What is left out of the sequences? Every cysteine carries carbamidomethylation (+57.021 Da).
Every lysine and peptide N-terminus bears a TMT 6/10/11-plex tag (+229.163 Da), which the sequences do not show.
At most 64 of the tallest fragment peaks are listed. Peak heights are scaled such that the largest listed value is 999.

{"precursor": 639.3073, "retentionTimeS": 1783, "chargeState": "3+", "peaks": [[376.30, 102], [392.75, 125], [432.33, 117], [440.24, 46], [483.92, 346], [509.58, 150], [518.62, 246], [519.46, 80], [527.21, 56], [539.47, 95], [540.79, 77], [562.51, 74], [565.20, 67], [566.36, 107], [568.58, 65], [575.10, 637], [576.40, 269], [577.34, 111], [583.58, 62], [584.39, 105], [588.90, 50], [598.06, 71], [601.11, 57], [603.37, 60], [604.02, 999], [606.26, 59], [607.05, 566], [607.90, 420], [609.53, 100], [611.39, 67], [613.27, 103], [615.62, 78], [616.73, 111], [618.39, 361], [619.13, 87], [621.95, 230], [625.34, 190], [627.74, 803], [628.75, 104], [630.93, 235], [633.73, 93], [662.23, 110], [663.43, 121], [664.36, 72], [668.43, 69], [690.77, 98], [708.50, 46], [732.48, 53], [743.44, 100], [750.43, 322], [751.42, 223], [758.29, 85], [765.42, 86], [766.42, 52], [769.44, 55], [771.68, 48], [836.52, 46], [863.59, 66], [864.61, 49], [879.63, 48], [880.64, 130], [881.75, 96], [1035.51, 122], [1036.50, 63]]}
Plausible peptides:
#1 EQMM[+15.9949]NSSISSGSGSLR | 0.75
#2 EQM[+15.9949]MNSSISSGSGSLR | 0.15
From protein: Disks large homolog 1 (DLG1, Q12959)
Location: 562-577
Protein's organism: Homo sapiens
Labelled peaks under the best match: 627.74 b9^2+; 575.10 b8-H2O^2+; 618.39 b3; 483.92 b6^2+; 750.43 y8; 576.40 y6; 1035.51 b7-H2O; 663.43 y7; 432.33 y4; 577.34 y6 isotope; 765.42 b4; 863.59 y9; 732.48 y8-H2O; 766.42 b4 isotope

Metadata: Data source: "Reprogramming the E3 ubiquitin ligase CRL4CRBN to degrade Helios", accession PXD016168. The sample comes from Homo sapiens. Sample conditions: run type: fraction series; strain: Jurkat; material: cells; health: T-cell acute lymphoblastic leukemia cell line; time: 4 hours; tmt channels: vehicle (DMSO) x3, ALV1 1 µM, ALV2 1 µM; fraction: 16. The protease used was trypsin. The instrument was Orbitrap Fusion Lumos, and the fragmentation method was CID. Fragment tolerance: 0.5 m/z.